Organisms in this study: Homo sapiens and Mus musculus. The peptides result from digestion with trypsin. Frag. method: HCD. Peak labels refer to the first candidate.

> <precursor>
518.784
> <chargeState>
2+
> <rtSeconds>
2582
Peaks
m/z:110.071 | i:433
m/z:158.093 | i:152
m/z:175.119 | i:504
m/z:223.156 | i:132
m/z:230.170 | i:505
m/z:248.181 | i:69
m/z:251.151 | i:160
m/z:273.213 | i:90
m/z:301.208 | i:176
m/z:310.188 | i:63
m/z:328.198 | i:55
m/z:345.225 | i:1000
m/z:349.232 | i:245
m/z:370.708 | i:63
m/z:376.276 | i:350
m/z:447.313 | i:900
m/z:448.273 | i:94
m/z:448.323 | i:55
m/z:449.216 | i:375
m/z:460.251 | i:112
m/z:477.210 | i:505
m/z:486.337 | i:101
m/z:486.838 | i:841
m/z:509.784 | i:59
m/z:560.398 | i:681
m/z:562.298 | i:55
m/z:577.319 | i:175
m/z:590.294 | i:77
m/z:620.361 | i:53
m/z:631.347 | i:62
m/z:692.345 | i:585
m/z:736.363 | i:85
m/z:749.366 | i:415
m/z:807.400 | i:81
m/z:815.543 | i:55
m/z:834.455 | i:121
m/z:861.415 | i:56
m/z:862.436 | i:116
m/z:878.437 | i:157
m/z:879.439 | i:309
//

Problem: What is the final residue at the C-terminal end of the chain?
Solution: R = arginine.

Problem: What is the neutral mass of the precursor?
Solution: Using (m/z − 1.00728) × 2, the mass is 1035.553 Da.

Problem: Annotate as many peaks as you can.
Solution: y1 +R (175.12); y3 +GL (345.23); y4 +D (460.25); y6 +FE (736.36); b1 +(+229.16)-A (301.21); b2 +F (448.27); b3 +E (577.32); b4 +D (692.35); b5 +G (749.37); y1-NH3 (158.09); y3-NH3 (328.20); a1 (273.21); precursor-H2O^2 (509.78); cleaved tag (230.17)

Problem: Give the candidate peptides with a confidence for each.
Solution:
1. (+229.16)-AFEDGLR: 0.99

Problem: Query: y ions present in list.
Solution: y1, y3, y4 and y6.